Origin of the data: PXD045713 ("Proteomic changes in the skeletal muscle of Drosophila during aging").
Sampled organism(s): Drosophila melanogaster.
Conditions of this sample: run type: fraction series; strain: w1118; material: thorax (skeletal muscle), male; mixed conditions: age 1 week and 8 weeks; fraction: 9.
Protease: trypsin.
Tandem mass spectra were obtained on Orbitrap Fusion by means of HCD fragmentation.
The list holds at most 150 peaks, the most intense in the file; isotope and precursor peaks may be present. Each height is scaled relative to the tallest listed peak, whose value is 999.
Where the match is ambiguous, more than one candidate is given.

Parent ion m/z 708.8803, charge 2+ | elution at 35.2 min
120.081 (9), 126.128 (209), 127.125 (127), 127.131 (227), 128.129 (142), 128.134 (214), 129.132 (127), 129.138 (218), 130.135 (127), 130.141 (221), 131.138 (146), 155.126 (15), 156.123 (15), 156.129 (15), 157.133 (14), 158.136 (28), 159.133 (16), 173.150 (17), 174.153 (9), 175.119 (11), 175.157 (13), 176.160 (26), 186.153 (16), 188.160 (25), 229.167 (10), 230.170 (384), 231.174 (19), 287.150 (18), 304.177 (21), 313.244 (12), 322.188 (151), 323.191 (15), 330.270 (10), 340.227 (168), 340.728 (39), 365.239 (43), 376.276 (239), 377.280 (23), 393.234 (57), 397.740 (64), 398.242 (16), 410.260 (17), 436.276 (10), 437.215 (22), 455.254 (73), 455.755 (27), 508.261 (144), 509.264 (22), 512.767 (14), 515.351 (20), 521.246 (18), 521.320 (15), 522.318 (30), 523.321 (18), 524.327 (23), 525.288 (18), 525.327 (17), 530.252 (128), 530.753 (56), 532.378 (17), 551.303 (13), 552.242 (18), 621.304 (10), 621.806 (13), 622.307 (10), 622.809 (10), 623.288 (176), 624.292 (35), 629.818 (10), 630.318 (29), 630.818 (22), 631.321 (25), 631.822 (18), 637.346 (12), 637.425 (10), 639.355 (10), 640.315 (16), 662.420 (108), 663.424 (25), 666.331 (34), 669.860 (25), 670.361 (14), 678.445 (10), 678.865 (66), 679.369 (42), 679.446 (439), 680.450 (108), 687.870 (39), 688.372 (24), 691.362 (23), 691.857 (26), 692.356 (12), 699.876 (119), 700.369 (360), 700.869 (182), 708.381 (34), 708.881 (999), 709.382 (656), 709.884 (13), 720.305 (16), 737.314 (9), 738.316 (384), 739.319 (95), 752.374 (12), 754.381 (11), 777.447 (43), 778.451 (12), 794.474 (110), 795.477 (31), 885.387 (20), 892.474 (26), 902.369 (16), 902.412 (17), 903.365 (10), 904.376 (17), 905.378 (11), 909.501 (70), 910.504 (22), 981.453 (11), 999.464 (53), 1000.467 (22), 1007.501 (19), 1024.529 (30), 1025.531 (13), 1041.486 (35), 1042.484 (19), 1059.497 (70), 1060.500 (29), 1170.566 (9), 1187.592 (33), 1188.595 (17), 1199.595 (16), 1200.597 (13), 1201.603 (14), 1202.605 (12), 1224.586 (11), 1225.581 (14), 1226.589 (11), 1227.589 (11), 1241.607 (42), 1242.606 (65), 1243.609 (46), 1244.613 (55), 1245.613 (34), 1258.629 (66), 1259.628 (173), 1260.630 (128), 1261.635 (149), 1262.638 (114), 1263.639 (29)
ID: [+229.1629]-YDDDFRK[+229.1629] 0.99
Mods: a TMT 6/10/11-plex tag on the N-terminus and a TMT 6/10/11-plex tag on K7 | Molecular formula: C58[13C]8H99N13[15N]2O19 | Error: +0.7 ppm | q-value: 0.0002 | Protein match: MICOS complex subunit Mic60 (Mitofilin, P91928) | Protein's organism: Drosophila melanogaster
Interpreted peaks: [(120.081, "imm. F"), (126.128, "reporter"), (127.125, "reporter"), (127.131, "reporter"), (128.129, "reporter"), (128.134, "reporter"), (129.132, "reporter"), (129.138, "reporter"), (130.135, "reporter"), (130.141, "reporter"), (131.138, "reporter"), (230.170, "tag ion"), (231.174, "tag ion 13C"), (304.177, "internal-FR"), (365.239, "a_1+"), (376.276, "y_1+"), (377.280, "y_1+ 13C"), (393.234, "b_1+"), (397.740, "y_4++"), (398.242, "y_4++ 13C"), (455.254, "y_5++"), (455.755, "y_5++ 13C"), (508.261, "b_2+"), (509.264, "b_2+ 13C"), (512.767, "y_6++"), (515.351, "y_2-NH3+"), (521.246, "b_6++"), (532.378, "y_2+"), (623.288, "b_3+"), (624.292, "b_3+ 13C"), (662.420, "y_3-NH3+"), (663.424, "y_3-NH3+ 13C"), (679.446, "y_3+"), (680.450, "y_3+ 13C"), (699.876, "p-H2O++"), (700.369, "p-NH3++"), (700.869, "p-NH3++ 13C"), (708.881, "p++"), (709.382, "p++ 13C"), (709.884, "p++ 13C2"), (720.305, "b_4-H2O+"), (738.316, "b_4+"), (739.319, "b_4+ 13C"), (777.447, "y_4-NH3+"), (778.451, "y_4-NH3+ 13C"), (794.474, "y_4+"), (795.477, "y_4+ 13C"), (885.387, "b_5+"), (892.474, "y_5-NH3+"), (909.501, "y_5+"), (910.504, "y_5+ 13C"), (1007.501, "y_6-NH3+"), (1024.529, "y_6+"), (1025.531, "y_6+ 13C"), (1041.486, "b_6+"), (1042.484, "b_6+ 13C")]